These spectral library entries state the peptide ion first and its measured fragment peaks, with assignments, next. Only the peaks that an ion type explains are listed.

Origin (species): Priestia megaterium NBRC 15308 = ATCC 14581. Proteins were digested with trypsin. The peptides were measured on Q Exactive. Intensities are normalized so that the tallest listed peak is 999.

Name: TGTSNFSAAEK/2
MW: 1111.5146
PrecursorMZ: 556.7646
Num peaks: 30
84.045 201 E-H2O immonium
84.081 668 K-NH3 immonium
87.056 126 N immonium
102.055 48 E immonium
120.081 129 F immonium
129.102 612 y1-H2O
130.086 366 y1-NH3
131.081 445 a2
143.081 169 AA internal
147.113 444 y1
159.076 999 b2
161.092 95 TS-CO internal
171.076 289 TS-H2O internal
189.087 77 TS internal
201.087 90 AE internal
202.082 61 SN internal
212.103 41 SAA-H2O internal
230.113 102 SAA internal
242.114 112 b3-H2O
258.144 287 y2-H2O
260.124 133 b3
276.155 168 y2
329.145 57 b4-H2O
347.192 212 y3
418.232 217 y4
505.260 494 y5
652.329 398 y6
749.343 36 y7-NH3
766.370 112 y7
853.401 71 y8
Match confidence: 0.99

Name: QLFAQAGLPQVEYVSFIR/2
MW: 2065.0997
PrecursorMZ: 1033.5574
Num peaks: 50
175.119 74 y1
191.118 23 FA-CO internal
200.103 85 AQ internal
214.155 73 a2
219.113 47 FA internal
224.139 83 b2-H2O
225.123 24 b2-NH3
226.118 92 PQ internal
233.165 25 LF-CO internal
242.149 96 b2
257.124 25 QAG internal
261.160 34 LF internal
271.176 17 y2-NH3
288.202 22 y2
325.186 122 PQV internal
328.161 21 AQAG internal
347.172 74 FAQ internal
370.208 18 QAGL internal
371.207 55 b3-H2O
372.191 237 b3-NH3
389.218 123 b3
435.275 27 y3
442.248 38 b4-H2O
443.229 105 b4-NH3
454.229 55 PQVE internal
460.255 53 b4
522.304 87 y4
570.302 36 b5-H2O
571.288 70 b5-NH3
588.314 18 b5
617.288 36 PQVEY internal
621.372 38 y5
642.324 89 b6-NH3
698.363 28 b7-H2O
699.353 24 b7-NH3
716.364 35 PQVEYV internal
784.436 162 y6
811.445 21 b8-H2O
913.479 52 y7
1012.544 42 y8
1140.600 17 y9
1219.639 57 y10-H2O
1237.657 999 y10
1350.742 72 y11
1407.762 270 y12
1478.799 197 y13
1589.844 34 y14-NH3
1606.856 47 y14
1677.893 60 y15
1824.968 42 y16
Match confidence: 0.99

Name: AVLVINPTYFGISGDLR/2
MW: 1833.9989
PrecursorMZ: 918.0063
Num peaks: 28
136.076 71 Y immonium
143.118 192 a2
158.093 52 y1-NH3
171.113 536 b2
175.118 126 y1
185.165 269 VL-CO internal
200.139 18 IN-CO internal
212.103 26 NP internal
213.160 226 VL internal
228.134 42 IN internal
271.176 37 y2-NH3
284.197 999 b3
288.203 979 y2
312.229 22 VLV internal
326.242 29 LVI internal
355.270 149 a4
383.265 218 b4
547.284 45 y5
566.258 17 PTYFG internal
660.364 28 y6
717.394 115 y7
1027.521 118 y9
1207.618 17 y11-H2O
1208.593 25 y11-NH3
1225.622 677 y11
1322.644 38 y12-NH3
1339.661 263 y12
1452.751 132 y13
Match confidence: 0.99

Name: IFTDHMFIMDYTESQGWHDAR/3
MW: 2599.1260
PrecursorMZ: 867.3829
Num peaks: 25
229.131 42 y2-NH3
231.097 41 TE internal
233.165 169 a2
245.130 38 IM internal
246.156 999 y2
249.625 85 y4²⁺
253.093 133 DH internal
269.106 117 HM internal
360.160 40 IMD internal
361.183 147 y3
426.689 38 y7-NH3²⁺
498.239 175 y4
684.318 83 y5
741.341 445 y6
745.329 112 b6
852.372 61 y7-NH3
869.404 43 y7
892.399 313 b7
956.437 434 y8
1005.493 164 b8
1067.454 44 y9-H2O
1085.467 212 y9
1186.528 118 y10
1251.555 179 b10
1349.599 66 y11
Match confidence: 0.99